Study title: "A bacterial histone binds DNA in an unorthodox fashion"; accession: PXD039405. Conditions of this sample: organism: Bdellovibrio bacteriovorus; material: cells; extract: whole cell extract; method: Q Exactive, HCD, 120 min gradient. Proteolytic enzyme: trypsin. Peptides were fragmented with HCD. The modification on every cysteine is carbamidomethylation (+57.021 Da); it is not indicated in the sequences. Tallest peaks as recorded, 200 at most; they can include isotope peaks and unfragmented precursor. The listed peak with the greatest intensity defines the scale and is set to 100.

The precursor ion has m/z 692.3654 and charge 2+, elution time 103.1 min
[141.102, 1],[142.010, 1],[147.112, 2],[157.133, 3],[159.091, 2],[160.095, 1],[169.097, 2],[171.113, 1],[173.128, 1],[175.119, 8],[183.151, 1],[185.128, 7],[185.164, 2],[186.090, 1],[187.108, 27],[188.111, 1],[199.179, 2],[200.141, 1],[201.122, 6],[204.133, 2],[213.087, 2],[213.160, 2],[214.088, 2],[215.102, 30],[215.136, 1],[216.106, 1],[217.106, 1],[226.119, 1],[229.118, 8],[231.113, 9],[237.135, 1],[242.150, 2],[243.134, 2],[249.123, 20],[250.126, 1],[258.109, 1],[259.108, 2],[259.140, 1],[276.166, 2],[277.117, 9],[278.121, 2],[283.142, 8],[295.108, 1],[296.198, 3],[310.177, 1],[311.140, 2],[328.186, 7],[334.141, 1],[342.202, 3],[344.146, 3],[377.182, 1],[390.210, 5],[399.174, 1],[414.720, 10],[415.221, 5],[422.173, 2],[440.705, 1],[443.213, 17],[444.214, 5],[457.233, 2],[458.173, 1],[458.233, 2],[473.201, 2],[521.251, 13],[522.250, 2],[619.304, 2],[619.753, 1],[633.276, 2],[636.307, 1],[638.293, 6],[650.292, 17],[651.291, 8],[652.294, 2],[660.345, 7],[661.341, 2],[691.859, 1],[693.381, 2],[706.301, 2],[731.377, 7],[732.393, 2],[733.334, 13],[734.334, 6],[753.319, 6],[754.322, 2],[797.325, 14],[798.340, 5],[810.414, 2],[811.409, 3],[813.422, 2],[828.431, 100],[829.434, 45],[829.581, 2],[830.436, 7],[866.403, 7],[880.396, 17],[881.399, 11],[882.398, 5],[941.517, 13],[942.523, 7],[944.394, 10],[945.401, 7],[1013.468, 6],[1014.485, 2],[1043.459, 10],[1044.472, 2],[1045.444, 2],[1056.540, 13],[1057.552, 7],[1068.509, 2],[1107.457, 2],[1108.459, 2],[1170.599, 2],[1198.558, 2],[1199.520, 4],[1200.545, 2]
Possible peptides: {"DVLDLPAGNGVSAR": "very strong, 98%"}
Theoretical neutral mass: 1382.7154 Da
Explained intensity: 52%
Bonds covered: 7 of 13
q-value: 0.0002
Taxon: Bdellovibrio bacteriovorus
Neutral mass: 1382.716 Da
Order not fixed by the main ion series: D1-V2, G8-A13
Ions assigned: 141.102 = internal PA-CO, 169.097 = internal PA, 175.119 = y1, 185.164 = internal VL-CO, 187.108 = a2, 188.111 = a2 13C, 201.122 = internal LD-CO, 213.160 = internal VL, 215.102 = b2, 216.106 = b2 13C, 226.119 = internal PAG, 229.118 = internal LD, 310.177 = b3-H2O, 328.186 = b3, 342.202 = internal LDL, 414.720 = y9^2, 415.221 = a4, 443.213 = b4, 444.214 = b4 13C, 660.345 = y7, 731.377 = y8, 810.414 = y9-H2O, 811.409 = y9-NH3, 828.431 = y9, 829.434 = y9 13C, 830.436 = y9 13C2, 941.517 = y10, 942.523 = y10 13C, 1056.540 = y11, 1057.552 = y11 13C